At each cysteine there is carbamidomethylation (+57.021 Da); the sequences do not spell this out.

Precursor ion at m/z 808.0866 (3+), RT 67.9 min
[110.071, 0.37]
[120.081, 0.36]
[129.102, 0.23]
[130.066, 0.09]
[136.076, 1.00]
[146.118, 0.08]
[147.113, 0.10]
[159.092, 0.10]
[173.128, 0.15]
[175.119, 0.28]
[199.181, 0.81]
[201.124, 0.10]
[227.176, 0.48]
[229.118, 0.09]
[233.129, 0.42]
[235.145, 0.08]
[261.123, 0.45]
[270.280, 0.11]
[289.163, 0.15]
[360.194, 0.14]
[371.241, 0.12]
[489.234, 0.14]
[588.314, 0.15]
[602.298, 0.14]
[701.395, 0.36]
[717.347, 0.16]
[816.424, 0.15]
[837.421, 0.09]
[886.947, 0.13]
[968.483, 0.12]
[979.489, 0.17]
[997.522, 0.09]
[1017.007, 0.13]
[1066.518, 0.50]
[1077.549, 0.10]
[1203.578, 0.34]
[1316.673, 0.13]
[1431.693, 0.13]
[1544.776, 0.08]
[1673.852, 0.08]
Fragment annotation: 175.12 -> y1 +R | 289.16 -> y2 +N | 588.31 -> y5 +GIE | 701.40 -> y6 +L | 816.42 -> y7 +D | 979.49 -> y8 +Y | 1066.52 -> y9 +S | 1203.58 -> y10 +H | 602.30 -> y10²⁺ | 1316.67 -> y11 +L | 1431.69 -> y12 +D | 1544.78 -> y13 +L | 837.42 -> y14²⁺ +E | 886.95 -> y15²⁺ +V | 968.48 -> y16²⁺ +Y | 1017.01 -> y17²⁺ +P | 227.18 -> b2 +LI | 199.18 -> a2 | 201.12 -> internal VE-CO | 229.12 -> internal VE | 233.13 -> internal YP-CO | 261.12 -> internal YP | 360.19 -> internal PYV | 489.23 -> internal PYVE | 717.35 -> internal PYVELD | 110.07 -> imm H | 136.08 -> imm Y
Ranked matches:
  LIYPYVELDLHSYDLGIENR	90%
Explained intensity: 81%; Bond coverage: 16 of 19; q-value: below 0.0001; Precursor neutral mass: 2421.238 Da

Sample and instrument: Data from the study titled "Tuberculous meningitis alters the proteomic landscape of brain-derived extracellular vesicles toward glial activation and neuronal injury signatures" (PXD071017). The biological source of the sample is Oryctolagus cuniculus. Conditions of this sample: material: brain-derived extracellular vesicles. The digesting enzyme was trypsin. Acquisition was done on Orbitrap Exploris 240.